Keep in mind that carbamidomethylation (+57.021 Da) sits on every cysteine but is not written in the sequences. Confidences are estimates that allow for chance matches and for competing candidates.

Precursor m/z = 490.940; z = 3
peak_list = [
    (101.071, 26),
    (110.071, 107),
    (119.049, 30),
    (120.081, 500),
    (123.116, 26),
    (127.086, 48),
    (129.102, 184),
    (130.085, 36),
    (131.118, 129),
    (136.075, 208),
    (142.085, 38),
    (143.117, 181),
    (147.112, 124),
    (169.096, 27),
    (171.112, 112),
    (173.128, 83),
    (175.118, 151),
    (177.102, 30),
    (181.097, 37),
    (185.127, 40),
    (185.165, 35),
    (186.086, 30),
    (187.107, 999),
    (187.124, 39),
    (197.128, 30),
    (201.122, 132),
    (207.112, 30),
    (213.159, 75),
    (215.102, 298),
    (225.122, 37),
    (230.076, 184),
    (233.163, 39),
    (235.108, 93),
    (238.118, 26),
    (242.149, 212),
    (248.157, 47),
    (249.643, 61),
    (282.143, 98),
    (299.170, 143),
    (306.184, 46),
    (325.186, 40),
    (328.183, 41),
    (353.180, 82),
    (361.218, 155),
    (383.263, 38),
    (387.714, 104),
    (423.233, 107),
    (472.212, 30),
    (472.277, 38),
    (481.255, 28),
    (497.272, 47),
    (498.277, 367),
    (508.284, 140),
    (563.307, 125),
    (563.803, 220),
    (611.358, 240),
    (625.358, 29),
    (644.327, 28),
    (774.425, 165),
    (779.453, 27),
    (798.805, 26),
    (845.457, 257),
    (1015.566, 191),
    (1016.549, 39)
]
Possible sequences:
1. DVLQGLAYLHSVR (confidence 0.99)
PTMs: none; Chemical formula: C66H107N19O19; Theoretical neutral mass: 1469.7991 Da; Explained intensity: 68%; Cleavages seen: 9 of 12; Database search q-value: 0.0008; Protein's organism: Dictyostelium discoideum; Neutral mass: 1469.798 Da; Order not shown by the fragments: D1-V2, G5-L6, S11-V12
Assignments:
m/z 187.11: a2
m/z 498.28: y4
m/z 215.10: b2
m/z 845.46: y7
m/z 611.36: y5
m/z 563.80: y10-NH3²⁺
m/z 242.15: internal LQ
m/z 136.08: imm(Y)
m/z 1015.57: y9
m/z 143.12: internal GL-CO
m/z 774.43: y6
m/z 361.22: y3
m/z 175.12: y1
m/z 299.17: internal LQG
m/z 508.28: y9²⁺
m/z 563.31: y10-H2O²⁺
m/z 171.11: internal GL
m/z 110.07: imm(H)
m/z 423.23: y7²⁺
m/z 387.71: y6²⁺
m/z 235.11: internal AY
m/z 213.16: internal VL
m/z 249.64: y4²⁺
m/z 306.18: y5²⁺
m/z 328.18: b3
m/z 185.13: internal LA
m/z 185.17: internal VL-CO
m/z 207.11: internal AY-CO
m/z 186.09: internal QG
m/z 481.26: y4-NH3
m/z 101.07: imm(Q)

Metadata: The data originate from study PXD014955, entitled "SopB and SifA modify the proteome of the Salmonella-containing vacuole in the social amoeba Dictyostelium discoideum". Organisms in this study: Dictyostelium discoideum and Salmonella enterica subsp. enterica serovar Typhimurium str. 14028S. Recorded for this sample: fraction: gel slice 5. Digestion of the proteins employed trypsin. The mass spectrometer used was Q Exactive, with HCD as the fragmentation method.